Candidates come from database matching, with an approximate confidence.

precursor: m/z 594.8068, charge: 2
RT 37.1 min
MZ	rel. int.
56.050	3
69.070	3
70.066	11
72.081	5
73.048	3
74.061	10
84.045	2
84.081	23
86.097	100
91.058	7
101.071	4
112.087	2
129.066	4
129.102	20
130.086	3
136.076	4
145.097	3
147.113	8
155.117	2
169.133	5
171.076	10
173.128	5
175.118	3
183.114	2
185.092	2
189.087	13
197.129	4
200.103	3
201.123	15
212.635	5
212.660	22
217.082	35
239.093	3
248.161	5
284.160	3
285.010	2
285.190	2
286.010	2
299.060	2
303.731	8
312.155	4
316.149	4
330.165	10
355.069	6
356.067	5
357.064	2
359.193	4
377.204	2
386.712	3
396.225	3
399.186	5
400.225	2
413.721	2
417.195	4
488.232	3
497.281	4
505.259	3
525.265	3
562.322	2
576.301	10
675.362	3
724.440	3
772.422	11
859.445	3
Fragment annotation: y1 +K at 147.11 | y2 +T at 248.16 | y3 +E at 377.20 | y4 +Q at 505.26 | y5 +A at 576.30 | y6 +V at 675.36 | y7 +P at 772.42 | y7++ at 386.71 | y8 +S at 859.45 | b2 +TD at 217.08 | b3 +I at 330.17 | b4 +S at 417.20 | y1-H2O at 129.10 | y1-NH3 at 130.09 | y3-H2O at 359.19 | y4-NH3 at 488.23 | b3-H2O at 312.16 | b4-H2O at 399.19 | a1 at 74.06 | a2 at 189.09 | PV-CO internal at 169.13 | IS-CO internal at 173.13 | IS-H2O internal at 183.11 | SP internal at 185.09 | PV internal at 197.13 | AQ internal at 200.10 | IS internal at 201.12 | SPV internal at 284.16 | DIS internal at 316.15 | PVAQ internal at 396.23 | PVAQE internal at 525.27 | Imm-P at 70.07 | Imm-V at 72.08 | Imm-E-H2O at 84.05 | Imm-K-NH3 at 84.08 | Imm-L/I at 86.10 | Imm-Q at 101.07
Interpretation: TDISPVAQETK
Confidence: high
Other possibilities: none
Elemental formula: C50H85N13O20 | Monoisotopic mass: 1187.6034 Da | Precursor error: -3.6 ppm | Cleavages seen: 9 of 10 | Species: Fructobacillus tropaeoli | Stretches of unproven order: T1-D2

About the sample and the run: The sample was prepared from Fructobacillus tropaeoli. Conditions of this sample: strain: CRL 2034; material: cell-free extract; medium: MRSf; time: 24 h growth; extract: size-exclusion chromatography selenium peak fraction, trypsin digest. Protein digestion was performed with trypsin. Instrument used: Q Exactive HF. Fragmentation used: HCD.